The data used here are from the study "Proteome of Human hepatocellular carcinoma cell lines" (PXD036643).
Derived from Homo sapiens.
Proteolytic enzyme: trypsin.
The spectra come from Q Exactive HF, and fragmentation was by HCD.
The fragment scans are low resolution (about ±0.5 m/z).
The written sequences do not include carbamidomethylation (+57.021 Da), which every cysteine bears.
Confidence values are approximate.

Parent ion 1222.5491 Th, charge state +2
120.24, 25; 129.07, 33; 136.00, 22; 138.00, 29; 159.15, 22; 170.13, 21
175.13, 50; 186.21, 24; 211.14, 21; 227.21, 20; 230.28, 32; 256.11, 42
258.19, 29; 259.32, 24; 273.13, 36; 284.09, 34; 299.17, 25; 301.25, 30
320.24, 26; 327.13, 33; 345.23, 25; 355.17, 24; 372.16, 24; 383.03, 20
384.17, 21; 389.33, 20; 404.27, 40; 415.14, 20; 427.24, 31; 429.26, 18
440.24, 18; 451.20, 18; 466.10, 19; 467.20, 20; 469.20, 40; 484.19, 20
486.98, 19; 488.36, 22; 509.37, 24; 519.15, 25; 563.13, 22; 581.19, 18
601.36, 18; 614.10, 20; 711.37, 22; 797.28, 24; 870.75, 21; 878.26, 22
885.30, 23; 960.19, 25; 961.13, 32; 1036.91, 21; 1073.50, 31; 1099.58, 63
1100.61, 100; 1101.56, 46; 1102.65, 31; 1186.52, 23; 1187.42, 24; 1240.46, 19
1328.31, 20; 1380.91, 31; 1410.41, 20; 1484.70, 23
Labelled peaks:
* 175.13 = y1 +R
* 404.27 = y3 +QT
* 519.15 = y4 +D
* 797.28 = y6 +YD
* 960.19 = y7 +Y
* 1073.50 = y8 +I
* 1186.52 = y9 +L
* 1380.91 = y11 +GH
* 301.25 = b2 +NW
* 563.13 = b4 +FD
* 1484.70 = b12
* 258.19 = y2-H2O
* 284.09 = b2-NH3
* 1240.46 = b10-H2O
* 273.13 = a2
* 120.24 = Imm-F
* 136.00 = Imm-Y
* 159.15 = Imm-W
Top hit: NWFDLWSDGHLIYYDDQTR (confidence 99%)
Mods: none
Formula: C113H150N28O34
Theoretical neutral mass: 2443.0869 Da
Precursor error: -1.3 ppm
Bond coverage: 10 of 18
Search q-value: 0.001
Organism: Homo sapiens
Precursor neutral mass: 2443.084 Da
Stretches of unproven order: N1-W2, F3-D4, L5-D8, G9-H10, Y14-D15, Q17-T18